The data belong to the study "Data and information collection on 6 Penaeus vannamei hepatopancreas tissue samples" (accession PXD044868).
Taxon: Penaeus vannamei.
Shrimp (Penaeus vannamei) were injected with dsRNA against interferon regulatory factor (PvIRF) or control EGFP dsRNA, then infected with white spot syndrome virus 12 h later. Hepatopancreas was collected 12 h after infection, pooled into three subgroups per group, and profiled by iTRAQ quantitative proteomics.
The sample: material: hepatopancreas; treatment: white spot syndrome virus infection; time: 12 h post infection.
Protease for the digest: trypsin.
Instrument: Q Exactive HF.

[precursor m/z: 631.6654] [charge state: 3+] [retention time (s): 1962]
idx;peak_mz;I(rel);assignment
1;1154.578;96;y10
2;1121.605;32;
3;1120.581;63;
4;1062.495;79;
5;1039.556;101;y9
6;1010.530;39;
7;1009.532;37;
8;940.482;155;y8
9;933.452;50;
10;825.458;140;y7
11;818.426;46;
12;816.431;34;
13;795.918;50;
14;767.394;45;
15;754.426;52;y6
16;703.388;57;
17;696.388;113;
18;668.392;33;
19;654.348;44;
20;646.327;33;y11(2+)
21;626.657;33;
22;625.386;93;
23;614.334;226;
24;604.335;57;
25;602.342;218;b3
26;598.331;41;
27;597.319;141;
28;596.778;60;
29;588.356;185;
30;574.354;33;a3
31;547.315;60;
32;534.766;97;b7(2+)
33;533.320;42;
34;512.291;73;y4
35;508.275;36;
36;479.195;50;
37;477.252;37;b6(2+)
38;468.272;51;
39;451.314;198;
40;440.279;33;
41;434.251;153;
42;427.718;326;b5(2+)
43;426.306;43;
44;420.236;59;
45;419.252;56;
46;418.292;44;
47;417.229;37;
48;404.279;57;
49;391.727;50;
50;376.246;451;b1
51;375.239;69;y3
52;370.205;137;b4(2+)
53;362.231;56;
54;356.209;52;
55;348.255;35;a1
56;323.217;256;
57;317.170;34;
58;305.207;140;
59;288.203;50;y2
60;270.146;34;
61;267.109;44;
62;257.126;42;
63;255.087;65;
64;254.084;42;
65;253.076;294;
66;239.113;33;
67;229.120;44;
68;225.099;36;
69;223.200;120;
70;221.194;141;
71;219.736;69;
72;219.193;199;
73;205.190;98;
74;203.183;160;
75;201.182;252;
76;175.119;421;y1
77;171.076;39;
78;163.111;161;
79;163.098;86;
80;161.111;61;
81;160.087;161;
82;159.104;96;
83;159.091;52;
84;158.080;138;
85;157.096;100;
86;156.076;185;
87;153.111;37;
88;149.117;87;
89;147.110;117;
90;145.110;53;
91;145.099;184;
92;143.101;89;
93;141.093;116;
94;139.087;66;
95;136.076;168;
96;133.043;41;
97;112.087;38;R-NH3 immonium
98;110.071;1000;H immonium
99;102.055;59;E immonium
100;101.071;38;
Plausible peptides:
  [iTRAQ8plex]-APEHDVDAELHSIR (secure, 99%)
Elemental formula: C74[13C]7H129N24[15N]O27 | Calculated mass: 1891.9695 Da | Explained intensity: 35% | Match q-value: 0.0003 | Observed mass: 1891.974 Da